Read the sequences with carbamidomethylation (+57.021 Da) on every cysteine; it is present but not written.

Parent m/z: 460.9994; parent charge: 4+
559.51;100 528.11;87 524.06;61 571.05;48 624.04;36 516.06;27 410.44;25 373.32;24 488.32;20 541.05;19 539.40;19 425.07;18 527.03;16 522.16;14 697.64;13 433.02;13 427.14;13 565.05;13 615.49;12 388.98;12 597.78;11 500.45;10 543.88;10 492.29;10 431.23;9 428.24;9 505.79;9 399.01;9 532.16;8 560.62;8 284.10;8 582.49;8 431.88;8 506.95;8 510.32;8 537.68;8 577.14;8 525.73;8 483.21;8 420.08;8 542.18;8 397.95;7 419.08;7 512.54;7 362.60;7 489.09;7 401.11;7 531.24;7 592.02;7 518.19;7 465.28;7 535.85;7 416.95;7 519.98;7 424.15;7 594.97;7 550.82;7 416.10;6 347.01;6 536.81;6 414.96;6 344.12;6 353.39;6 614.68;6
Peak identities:
| m/z | ion |
|---|---|
| 488.32 | y9 2+ |
| 524.06 | y10 2+ +A |
| 559.51 | y11 2+ +A |
| 624.04 | y12 2+ +E |
| 697.64 | y13 2+ +F |
| 571.05 | y16 3+ +KST |
| 431.23 | b4-NH3 |
| 528.11 | y15 3+ or b15 3+ |
Peptide call: MKSTFEAAGRVAKGM(ox)LK
Certainty: very high
Mods: oxidation on M15
Formula: C79H137N23O23S2
Error: -0.8 ppm
Bonds covered: 6 of 16
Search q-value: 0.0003
Measured neutral mass: 1839.968 Da

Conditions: Material from Schizosaccharomyces pombe OY26 was analysed. Sample conditions: strain: oy26; material: whole cell lysate; extract: in-gel digest with AspN. Proteolysis was carried out with Asp-N. Instrument and fragmentation method: LTQ Orbitrap Elite, CID. Fragment tolerance: 0.5 m/z.